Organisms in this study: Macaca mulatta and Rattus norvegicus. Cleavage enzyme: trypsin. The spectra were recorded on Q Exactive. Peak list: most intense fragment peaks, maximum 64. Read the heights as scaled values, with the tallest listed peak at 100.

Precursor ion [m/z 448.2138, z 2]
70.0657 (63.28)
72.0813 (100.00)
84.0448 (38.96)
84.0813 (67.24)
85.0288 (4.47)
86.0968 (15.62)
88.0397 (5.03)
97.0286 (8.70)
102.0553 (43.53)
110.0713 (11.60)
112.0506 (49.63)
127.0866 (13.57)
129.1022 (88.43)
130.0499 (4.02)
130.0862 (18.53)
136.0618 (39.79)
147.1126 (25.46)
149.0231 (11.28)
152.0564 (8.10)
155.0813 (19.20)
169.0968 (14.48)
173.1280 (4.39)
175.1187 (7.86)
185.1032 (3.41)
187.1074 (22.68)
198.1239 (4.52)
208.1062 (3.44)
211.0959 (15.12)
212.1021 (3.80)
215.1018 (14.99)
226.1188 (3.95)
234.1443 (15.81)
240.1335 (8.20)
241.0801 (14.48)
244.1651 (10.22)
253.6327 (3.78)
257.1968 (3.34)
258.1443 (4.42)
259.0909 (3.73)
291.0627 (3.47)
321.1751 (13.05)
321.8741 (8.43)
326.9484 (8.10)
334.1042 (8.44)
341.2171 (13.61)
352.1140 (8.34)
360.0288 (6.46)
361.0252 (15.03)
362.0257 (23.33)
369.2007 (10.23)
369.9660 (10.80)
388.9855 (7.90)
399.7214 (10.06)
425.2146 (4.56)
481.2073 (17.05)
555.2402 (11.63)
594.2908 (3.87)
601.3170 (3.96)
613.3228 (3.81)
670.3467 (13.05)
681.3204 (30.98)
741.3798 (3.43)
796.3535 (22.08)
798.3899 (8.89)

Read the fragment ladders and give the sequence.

With a charge of 2+, the precursor at m/z 448.2138 amounts to 894.413 Da as a neutral molecule.

The y ions, taken from the C-terminus, build up from water plus a proton (19.018):
y1 147.1126: +128.0948 = K
y2 234.1443: +87.0317 = S
y3 321.1751: +87.0308 = S
y4 481.2073: +160.0322 = C(+57.02)
y5 594.2908: +113.0835 = L/I
y6 681.3204: +87.0296 = S
y7 796.3535: +115.0331 = D
Step from the last y ion to MH+: 99.07 = V

Sequence matched: VDSLC[+57.0215]SSK (theoretical mass 894.412 Da). Note that the steps do not separate L from I.

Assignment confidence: near certain, 99%
What each peak is: imm. V (72.0813) | y1-18 (129.1022) | imm. K-17 (84.0813) | y6 (681.3204) | y1 (147.1126) | a2 (187.1074) | y7 (796.3535) | y1-17 (130.0862) | y4 (481.2073) | y2 (234.1443) | imm. L/I (86.0968) | b2 (215.1018) | y3 (321.1751) | imm. D (88.0397) | y5 (594.2908)